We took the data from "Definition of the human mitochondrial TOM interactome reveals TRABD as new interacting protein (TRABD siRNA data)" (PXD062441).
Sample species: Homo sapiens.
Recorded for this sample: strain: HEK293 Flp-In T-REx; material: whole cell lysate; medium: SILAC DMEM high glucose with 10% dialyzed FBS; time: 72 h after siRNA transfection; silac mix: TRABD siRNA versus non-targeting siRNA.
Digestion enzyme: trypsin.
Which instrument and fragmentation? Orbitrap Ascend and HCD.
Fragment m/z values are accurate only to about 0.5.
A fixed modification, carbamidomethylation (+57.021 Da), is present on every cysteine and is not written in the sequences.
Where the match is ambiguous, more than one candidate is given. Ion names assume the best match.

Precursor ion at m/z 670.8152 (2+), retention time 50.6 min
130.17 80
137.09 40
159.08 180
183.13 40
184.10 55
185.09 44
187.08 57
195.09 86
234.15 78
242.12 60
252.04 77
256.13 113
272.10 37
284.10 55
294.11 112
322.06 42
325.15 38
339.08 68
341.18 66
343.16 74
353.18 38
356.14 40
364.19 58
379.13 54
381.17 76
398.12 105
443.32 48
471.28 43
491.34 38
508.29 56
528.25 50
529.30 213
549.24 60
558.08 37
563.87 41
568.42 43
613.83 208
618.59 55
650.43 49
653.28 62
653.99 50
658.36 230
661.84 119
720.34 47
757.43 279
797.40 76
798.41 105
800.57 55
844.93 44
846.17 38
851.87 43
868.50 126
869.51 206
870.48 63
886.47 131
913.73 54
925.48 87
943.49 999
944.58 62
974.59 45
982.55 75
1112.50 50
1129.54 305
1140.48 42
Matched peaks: 242.12 is y2, 343.16 is y3, 529.30 is y4, 658.36 is y5, 757.43 is y6, 886.47 is y7, 943.49 is y8, 1129.54 is y9, 613.83 is y10(2+), 398.12 is b3, 325.15 is y3-H2O, 868.50 is y7-H2O, 869.51 is y7-NH3, 925.48 is y8-H2O, 1112.50 is y9-NH3, 195.09 is b2-NH3, 381.17 is b3-NH3, 184.10 is a2, 661.84 is parent-H2O(2+), 159.08 is Imm-W, 870.48 is y7-NH3+i, 944.58 is y8+i
Best hit: NPWGEVEWTGR[Label:13C(6)15N(4)], high
Modifications: a heavy SILAC label on R11
Elemental formula: C54[13C]6H83N13[15N]4O18
Monoisotopic mass: 1339.6185 Da
Error: -2.0 ppm
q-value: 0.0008
Protein: Calpain-2 catalytic subunit (CAPN2, P17655)
Location: 286-296
Species: Homo sapiens
Residues whose order the peaks leave open: G10-R11